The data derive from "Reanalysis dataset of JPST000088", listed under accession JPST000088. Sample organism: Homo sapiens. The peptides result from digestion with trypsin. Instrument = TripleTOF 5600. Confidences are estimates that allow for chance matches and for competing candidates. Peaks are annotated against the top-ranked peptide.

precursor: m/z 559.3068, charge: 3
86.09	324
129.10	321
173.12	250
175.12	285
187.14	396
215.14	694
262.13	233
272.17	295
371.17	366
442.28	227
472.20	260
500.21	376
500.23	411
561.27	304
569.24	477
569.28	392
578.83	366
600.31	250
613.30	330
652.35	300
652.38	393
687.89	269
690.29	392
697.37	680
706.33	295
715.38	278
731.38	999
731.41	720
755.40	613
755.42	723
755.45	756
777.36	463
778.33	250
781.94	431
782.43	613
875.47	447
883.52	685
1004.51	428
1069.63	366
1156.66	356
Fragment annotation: 175.12 [y1 +R], 272.17 [y2 +P], 442.28 [y4 +AV], 755.40 [y7 +PSE], 578.83 [y11^2+], 652.35 [y12^2+ +F], 731.38 [y14^2+ +SA], 215.14 [b2 +IT], 187.14 [a2], 86.09 [immonium L/I]
Peptide: ITSAFSSVKPSEAVPR (0.90)
Molecular formula: C74H122N20O24
Theoretical neutral mass: 1674.8941 Da
Precursor error: +2.7 ppm
Matched intensity: 26%
Bonds covered: 7 of 15
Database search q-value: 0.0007
Protein match: Junctional cadherin 5-associated protein (JCAD, Q9P266)
Taxon: Homo sapiens
Precursor neutral mass: 1674.899 Da